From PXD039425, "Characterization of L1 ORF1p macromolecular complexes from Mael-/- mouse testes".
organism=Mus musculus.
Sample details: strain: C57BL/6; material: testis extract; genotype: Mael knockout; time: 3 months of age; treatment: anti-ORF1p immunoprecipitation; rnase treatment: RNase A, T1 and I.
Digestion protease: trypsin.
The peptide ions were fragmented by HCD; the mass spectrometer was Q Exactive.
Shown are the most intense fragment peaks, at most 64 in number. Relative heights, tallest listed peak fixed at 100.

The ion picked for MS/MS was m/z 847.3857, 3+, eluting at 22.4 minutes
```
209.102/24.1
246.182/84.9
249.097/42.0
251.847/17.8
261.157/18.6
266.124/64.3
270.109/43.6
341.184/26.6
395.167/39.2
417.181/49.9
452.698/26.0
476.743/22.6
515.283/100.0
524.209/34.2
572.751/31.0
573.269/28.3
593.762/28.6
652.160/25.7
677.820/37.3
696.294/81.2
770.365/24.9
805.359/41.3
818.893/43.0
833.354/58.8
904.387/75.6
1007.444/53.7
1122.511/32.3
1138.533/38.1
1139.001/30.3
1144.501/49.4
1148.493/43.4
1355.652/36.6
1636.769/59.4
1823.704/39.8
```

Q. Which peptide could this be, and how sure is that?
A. HQEETAHAPGQPLHC[Carbamidomethyl]STGSPGDVK, 90%

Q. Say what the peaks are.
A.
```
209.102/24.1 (int AH)
246.182/84.9 (y2)
249.097/42.0 (b2-NH3)
251.847/17.8 (?)
261.157/18.6 (?)
266.124/64.3 (b2)
270.109/43.6 (int PGD)
341.184/26.6 (?)
395.167/39.2 (b3)
417.181/49.9 (b7(2+))
452.698/26.0 (b8(2+))
476.743/22.6 (?)
515.283/100.0 (y5)
524.209/34.2 (b4)
572.751/31.0 (y11(2+))
573.269/28.3 (?)
593.762/28.6 (b11(2+))
652.160/25.7 (?)
677.820/37.3 (y13(2+))
696.294/81.2 (b6)
770.365/24.9 (y15(2+))
805.359/41.3 (a7)
818.893/43.0 (y16(2+))
833.354/58.8 (b7)
904.387/75.6 (b8)
1007.444/53.7 (y10)
1122.511/32.3 (?)
1138.533/38.1 (?)
1139.001/30.3 (b22-H2O(2+))
1144.501/49.4 (y11)
1148.493/43.4 (?)
1355.652/36.6 (?)
1636.769/59.4 (y16)
1823.704/39.8 (?)
```

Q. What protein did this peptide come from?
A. Sickle tail protein (Skt, A2AQ25), residues 851 to 874; it is shared, with other genes numbering 1.

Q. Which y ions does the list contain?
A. y2, y5, y10, y11, y13, y15 and y16.